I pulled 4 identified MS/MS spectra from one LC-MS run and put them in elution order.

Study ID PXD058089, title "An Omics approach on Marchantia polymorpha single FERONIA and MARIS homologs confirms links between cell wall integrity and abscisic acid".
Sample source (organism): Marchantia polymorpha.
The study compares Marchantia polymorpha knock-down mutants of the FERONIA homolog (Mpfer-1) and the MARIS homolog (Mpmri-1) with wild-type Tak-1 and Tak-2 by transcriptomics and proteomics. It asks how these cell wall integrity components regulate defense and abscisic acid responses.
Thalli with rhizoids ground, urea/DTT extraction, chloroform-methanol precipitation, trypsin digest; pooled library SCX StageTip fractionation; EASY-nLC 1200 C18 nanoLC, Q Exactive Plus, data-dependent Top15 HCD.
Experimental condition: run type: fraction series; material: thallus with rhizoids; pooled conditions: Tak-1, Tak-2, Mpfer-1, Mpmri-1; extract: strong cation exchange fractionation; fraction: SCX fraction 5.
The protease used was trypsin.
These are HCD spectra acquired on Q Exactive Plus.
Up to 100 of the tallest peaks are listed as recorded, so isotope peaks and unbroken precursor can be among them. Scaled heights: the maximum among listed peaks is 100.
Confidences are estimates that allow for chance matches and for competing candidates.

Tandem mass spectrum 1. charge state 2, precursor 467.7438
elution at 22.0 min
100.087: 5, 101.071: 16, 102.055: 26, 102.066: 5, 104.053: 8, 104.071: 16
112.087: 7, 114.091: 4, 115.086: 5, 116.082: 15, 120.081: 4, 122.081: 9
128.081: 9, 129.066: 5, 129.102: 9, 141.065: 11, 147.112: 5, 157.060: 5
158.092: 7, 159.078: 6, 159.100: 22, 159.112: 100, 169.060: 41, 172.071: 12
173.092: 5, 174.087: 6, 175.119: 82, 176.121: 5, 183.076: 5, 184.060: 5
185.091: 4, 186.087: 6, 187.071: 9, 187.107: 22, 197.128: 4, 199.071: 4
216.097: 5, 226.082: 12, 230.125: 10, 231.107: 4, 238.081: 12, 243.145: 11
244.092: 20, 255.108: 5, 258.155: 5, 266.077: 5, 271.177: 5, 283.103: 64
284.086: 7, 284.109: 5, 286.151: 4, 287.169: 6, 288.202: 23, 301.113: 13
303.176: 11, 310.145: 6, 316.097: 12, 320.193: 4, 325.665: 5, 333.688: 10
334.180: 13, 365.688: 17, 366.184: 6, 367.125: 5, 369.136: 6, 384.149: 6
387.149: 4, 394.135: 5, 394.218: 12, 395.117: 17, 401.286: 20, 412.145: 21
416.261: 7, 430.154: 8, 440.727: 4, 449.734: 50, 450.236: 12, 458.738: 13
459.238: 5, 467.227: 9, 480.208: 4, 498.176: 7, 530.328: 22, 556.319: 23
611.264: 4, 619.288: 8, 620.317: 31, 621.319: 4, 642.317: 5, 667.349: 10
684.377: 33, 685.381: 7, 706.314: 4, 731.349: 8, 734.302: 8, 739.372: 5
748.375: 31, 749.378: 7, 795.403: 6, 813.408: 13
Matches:
- SVQGM[Oxidation]LQR	95%
Mods: oxidation on M5
Formula: C37H67N13O13S
Error: +3.0 ppm
Cleavages seen: 5 of 7
Fragment matches:
ion	m/z
immonium Q	101.07
immonium M	104.05
immonium R-NH3	112.09
y1-NH3	158.09
a2	159.11
y1	175.12
y1 isotope	176.12
b2	187.11
y2-NH3	286.15
a3	287.17
y2	303.18
y3	416.26
p-H2O 2+	458.74
p-H2O 2+ isotope	459.24
y5-CH4SO	556.32
y5	620.32
y5 isotope	621.32
y6-CH4SO	684.38
y6-CH4SO isotope	685.38
y6-NH3	731.35
y6	748.38
y6 isotope	749.38

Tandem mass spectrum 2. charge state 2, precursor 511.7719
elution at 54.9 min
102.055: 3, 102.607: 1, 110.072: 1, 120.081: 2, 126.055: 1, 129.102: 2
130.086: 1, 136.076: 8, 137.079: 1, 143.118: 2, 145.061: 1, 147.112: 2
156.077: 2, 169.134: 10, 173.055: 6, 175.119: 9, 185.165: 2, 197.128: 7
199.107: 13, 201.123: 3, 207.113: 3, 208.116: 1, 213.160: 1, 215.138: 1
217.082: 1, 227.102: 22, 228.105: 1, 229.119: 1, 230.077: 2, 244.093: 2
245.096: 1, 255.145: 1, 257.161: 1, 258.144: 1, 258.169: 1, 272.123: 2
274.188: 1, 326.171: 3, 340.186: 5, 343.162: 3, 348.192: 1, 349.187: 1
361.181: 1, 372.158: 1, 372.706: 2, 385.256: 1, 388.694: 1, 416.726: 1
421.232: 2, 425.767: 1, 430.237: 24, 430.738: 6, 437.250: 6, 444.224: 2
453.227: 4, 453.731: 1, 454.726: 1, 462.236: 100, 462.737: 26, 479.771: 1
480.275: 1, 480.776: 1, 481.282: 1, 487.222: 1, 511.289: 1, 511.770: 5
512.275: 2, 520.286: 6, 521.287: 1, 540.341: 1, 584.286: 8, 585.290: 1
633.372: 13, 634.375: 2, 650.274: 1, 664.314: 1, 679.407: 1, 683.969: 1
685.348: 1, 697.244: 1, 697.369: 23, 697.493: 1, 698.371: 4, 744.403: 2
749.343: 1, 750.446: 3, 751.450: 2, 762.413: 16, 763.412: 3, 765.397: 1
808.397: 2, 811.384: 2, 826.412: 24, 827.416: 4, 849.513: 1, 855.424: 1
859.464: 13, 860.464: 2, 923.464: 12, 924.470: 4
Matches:
- VPELM[Oxidation]YVR	99%
Mods: oxidation on M5
Formula: C46H75N11O13S
Error: +2.5 ppm
Cleavages seen: 7 of 7
Fragment matches:
ion	m/z
immonium E	102.06
immonium Y	136.08
immonium Y isotope	137.08
a2	169.13
y1	175.12
b2	197.13
internal-PE-CO	199.11
internal-PE	227.10
internal-PE isotope	228.11
y2-NH3	257.16
y2	274.19
b3	326.17
internal-PEL	340.19
y5 2+	349.19
y7-CH4SO 2+	430.24
y7-CH4SO 2+ isotope	430.74
y3	437.25
y7-H2O 2+	453.23
y7-H2O 2+ isotope	453.73
y7 2+	462.24
y7 2+ isotope	462.74
p-CH4SO 2+	479.77
p-CH4SO 2+ isotope	480.28
internal-PELM[Oxidation]	487.22
p 2+	511.77
p 2+ isotope	512.28
y4-CH4SO	520.29
y4-CH4SO isotope	521.29
y4	584.29
y4 isotope	585.29
y5-CH4SO	633.37
y5-CH4SO isotope	634.38
y5	697.37
y5 isotope	698.37
y6-CH4SO	762.41
y6-CH4SO isotope	763.41
y6-H2O	808.40
y6	826.41
y6 isotope	827.42
y7-CH4SO	859.46
y7-CH4SO isotope	860.46
y7	923.46
y7 isotope	924.47

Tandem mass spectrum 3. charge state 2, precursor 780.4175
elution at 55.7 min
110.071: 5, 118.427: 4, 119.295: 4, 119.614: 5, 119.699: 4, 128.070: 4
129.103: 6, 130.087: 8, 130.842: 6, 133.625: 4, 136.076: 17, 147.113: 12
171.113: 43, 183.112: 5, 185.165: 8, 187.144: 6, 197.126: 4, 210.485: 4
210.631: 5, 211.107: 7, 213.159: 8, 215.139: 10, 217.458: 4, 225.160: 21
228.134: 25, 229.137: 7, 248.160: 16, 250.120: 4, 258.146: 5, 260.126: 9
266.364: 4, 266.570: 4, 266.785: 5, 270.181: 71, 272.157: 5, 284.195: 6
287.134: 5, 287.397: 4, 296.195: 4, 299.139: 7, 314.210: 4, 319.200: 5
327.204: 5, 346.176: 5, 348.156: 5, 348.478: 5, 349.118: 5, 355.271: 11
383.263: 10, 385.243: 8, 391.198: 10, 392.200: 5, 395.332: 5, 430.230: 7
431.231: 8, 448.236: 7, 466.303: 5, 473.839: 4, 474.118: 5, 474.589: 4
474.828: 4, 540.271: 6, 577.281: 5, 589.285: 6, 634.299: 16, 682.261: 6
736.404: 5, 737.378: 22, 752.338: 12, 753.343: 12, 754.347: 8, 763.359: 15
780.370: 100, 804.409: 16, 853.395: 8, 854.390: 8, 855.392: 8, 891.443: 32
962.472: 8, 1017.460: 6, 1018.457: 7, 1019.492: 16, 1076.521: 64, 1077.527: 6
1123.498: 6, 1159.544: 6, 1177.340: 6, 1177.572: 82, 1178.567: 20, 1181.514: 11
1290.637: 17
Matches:
- VAVITGGASGIGEETAK	99%
Mods: none
Formula: C66H114N18O25
Error: +0.1 ppm
Cleavages seen: 13 of 16
Source protein: Uncharacterized protein (Mp_3g24700, A0AAF6B4F7)
Fragment matches:
ion	m/z
y1-H2O	129.10
y1-NH3	130.09
y1	147.11
b2	171.11
internal-VI-CO	185.17
internal-IT-CO	187.14
internal-IT-H2O	197.13
internal-VI	213.16
internal-IT	215.14
internal-GIG	228.13
internal-GIG isotope	229.14
internal-SGI	258.15
b3	270.18
internal-AVI	284.20
internal-TGGA	287.13
y3	319.20
a4	355.27
b4	383.26
internal-AVIT	385.24
y4-H2O	430.23
y4	448.24
b5-H2O	466.30
y5	577.28
y13 2+	589.29
y6	634.30
y8	804.41
y9	891.44
y10	962.47
y11	1019.49
y12	1076.52
y12 isotope	1077.53
y13-H2O	1159.54
y13	1177.57
y13 isotope	1178.57
y14	1290.64

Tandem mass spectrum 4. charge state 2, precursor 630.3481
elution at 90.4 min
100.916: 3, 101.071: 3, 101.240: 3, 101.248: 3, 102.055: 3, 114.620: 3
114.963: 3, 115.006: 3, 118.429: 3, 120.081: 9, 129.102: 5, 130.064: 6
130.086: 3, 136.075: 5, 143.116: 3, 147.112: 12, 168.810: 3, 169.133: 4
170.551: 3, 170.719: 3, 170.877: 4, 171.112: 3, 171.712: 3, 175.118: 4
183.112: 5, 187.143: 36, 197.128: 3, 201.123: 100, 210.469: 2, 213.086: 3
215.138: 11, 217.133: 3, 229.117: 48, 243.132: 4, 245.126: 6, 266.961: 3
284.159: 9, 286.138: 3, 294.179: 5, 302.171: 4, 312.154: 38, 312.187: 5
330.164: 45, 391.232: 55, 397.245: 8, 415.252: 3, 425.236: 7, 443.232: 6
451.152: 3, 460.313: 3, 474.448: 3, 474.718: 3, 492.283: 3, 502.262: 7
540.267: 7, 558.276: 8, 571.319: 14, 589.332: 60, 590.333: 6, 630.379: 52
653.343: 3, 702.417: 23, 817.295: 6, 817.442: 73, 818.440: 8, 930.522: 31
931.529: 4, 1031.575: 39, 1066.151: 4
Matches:
- DLTIDIPTPFK	99%
Mods: none
Formula: C59H94N12O18
Error: +0.6 ppm
Cleavages seen: 9 of 10
Source protein: Pyruvate dehydrogenase E1 component subunit alpha (AXG93_2556s1140, A0A176VEE8)
Fragment matches:
ion	m/z
immonium F	120.08
y1-H2O	129.10
y1-NH3	130.09
y1	147.11
internal-LT-CO	187.14
internal-LT-H2O	197.13
a2	201.12
internal-LT	215.14
internal-PF-CO	217.13
b2	229.12
internal-PF	245.13
y2	294.18
a3	302.17
b3-H2O	312.15
b3	330.16
y3	391.23
b4-H2O	425.24
y4	492.28
b5-H2O	540.27
b5	558.28
y5-H2O	571.32
y5	589.33
y5 isotope	590.33
b6-H2O	653.34
y6	702.42
y7	817.44
y7 isotope	818.44
y8	930.52
y8 isotope	931.53
y9	1031.58